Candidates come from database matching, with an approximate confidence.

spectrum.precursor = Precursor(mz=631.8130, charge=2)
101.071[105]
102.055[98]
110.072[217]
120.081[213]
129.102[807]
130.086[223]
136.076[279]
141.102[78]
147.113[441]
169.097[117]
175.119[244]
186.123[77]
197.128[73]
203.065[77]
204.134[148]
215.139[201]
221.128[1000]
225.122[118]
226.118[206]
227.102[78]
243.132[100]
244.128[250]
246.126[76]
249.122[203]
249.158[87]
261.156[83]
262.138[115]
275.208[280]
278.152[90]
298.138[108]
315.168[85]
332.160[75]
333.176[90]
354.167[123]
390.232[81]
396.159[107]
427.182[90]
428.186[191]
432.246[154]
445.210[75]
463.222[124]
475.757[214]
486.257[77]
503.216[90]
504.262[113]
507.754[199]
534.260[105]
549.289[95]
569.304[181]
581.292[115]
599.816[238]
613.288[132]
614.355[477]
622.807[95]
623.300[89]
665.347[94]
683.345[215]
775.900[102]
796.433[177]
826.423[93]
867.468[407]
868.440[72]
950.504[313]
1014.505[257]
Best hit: TFM[Oxidation]ALNHGLDK, probability 99%
Mods: oxidation on M3 | Calculated monoisotopic mass: 1261.6125 Da | Precursor mass error: -0.8 ppm | Share of listed intensity explained: 57% | Bond coverage: 9 of 10 | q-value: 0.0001 | Protein match: Stromal interaction molecule 1 (Stim1, P70302) | Taxon: Mus musculus
Fragment annotation: 110.072 [immonium H], 120.081 [immonium F], 129.102 [y1-H2O], 130.086 [y1-NH3], 147.113 [y1], 221.128 [a2], 244.128 [y2-H2O], 249.122 [b2], 262.138 [y2], 332.160 [b3-CH4SO], 333.176 [y6-H2O^2+], 396.159 [b3], 432.246 [y4], 475.757 [y9-CH4SO^2+], 507.754 [y9^2+], 549.289 [y10-CH4SO^2+], 569.304 [y5], 581.292 [y10^2+], 599.816 [p-CH4SO^2+], 622.807 [p-H2O^2+], 623.300 [p-NH3^2+], 683.345 [y6], 796.433 [y7], 867.468 [y8], 950.504 [y9-CH4SO], 1014.505 [y9]

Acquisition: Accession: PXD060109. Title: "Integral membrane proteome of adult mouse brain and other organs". The sample analysed here came from Mus musculus. Experimental condition: genotype: wild type; material: skeletal muscle; extract: integral membrane fraction (carbonate-extracted); time: adult. Protease used: trypsin.